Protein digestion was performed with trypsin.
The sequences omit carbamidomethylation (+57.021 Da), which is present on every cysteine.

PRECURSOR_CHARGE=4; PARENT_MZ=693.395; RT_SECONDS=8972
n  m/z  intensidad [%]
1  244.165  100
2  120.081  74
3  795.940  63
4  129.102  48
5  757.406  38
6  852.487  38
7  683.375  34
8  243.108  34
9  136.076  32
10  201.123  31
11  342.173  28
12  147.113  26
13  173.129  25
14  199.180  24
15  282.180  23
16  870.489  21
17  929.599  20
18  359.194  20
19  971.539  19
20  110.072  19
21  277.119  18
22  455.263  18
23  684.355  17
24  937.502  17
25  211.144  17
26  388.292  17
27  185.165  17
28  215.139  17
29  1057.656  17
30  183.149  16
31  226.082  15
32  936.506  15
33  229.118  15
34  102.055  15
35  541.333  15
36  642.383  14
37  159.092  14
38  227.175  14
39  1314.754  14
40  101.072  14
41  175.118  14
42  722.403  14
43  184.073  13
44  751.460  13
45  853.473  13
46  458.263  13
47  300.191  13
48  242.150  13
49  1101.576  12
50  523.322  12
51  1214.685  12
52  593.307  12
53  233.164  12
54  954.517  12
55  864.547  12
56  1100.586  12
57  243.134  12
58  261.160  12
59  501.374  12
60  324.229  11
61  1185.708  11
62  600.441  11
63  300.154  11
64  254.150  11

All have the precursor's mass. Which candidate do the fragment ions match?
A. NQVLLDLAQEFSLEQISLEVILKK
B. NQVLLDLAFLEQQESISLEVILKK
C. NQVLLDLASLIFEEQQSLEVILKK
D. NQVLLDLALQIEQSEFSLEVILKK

Best fit: C
Matches among the b and y ions: 9 for A, 9 for B, 16 for C and 9 for D.

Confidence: 99%
Matched peaks: 147.113 is y1, 388.292 is y3, 501.374 is y4, 600.441 is y5, 929.599 is y8, 1057.656 is y9, 1185.708 is y10, 1314.754 is y11, 722.403 is y12(2+), 795.940 is y13(2+), 852.487 is y14(2+), 243.108 is b2, 342.173 is b3, 455.263 is b4, 683.375 is b6, 954.517 is b9, 129.102 is y1-18, 226.082 is b2-17, 936.506 is b9-18, 937.502 is b9-17, 300.154 is internal DLA, 101.072 is Q immonium, 102.055 is E immonium, 120.081 is F immonium
Probably mixed in: LSVLQPLILETLDALVDPK (3+), giving 201.123 is b2, 244.165 is y2, 300.191 is b3, 359.194 is y3, 458.263 is y4, 541.333 is b5, 642.383 is y6, 757.406 is y7, 864.547 is b8, 870.489 is y8, 971.539 is y9, 1100.586 is y10